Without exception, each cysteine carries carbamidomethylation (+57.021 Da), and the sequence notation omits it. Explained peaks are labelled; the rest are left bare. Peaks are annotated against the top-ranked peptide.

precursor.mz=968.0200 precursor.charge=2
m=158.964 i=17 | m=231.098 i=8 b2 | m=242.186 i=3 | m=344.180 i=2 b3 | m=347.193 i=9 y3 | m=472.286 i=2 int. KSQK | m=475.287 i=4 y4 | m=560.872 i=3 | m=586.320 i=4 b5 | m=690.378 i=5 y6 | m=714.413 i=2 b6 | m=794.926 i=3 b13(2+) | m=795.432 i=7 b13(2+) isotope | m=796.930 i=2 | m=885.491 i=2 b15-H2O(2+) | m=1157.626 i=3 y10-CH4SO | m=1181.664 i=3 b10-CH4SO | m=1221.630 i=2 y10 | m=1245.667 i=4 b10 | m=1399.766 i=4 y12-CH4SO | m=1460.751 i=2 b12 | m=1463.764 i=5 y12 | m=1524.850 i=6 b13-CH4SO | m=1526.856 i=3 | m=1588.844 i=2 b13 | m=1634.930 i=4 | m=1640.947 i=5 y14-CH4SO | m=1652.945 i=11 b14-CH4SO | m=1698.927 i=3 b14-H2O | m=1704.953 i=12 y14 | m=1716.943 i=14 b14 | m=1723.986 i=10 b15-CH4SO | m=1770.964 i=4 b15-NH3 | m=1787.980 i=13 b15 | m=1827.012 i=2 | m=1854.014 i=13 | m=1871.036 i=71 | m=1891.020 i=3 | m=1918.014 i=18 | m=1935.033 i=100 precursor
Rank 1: TEIKNKM[+15.9949]QQKSQKKAE, very strong, 99%
Modified residues: oxidation on M7
Molecular formula: C80H143N25O28S
Intensity explained: 64%
Cleavages seen: 10 of 15
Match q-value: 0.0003
Protein: Calcyclin-binding protein (CACYBP, Q9HB71)
Protein positions: 38-53
Neutral mass: 1934.025 Da

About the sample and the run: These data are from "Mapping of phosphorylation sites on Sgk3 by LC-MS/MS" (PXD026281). The sample was prepared from Homo sapiens. Affinity- and ion-exchange-purified Sgk3 was reduced, alkylated with iodoacetamide, digested with GluC in urea/ammonium bicarbonate, and desalted on C18 stagetips. Nano-LC on a C18 column with a 60 min gradient, then data-dependent HCD on a Q Exactive HF or HF-X. Sample details: strain: HEK 293T cells (expression host); material: purified recombinant Sgk3 protein; extract: GluC digest. The digestion used Glu-C. Fragment peaks have been charge-reduced to 1+ wherever their charge could be determined.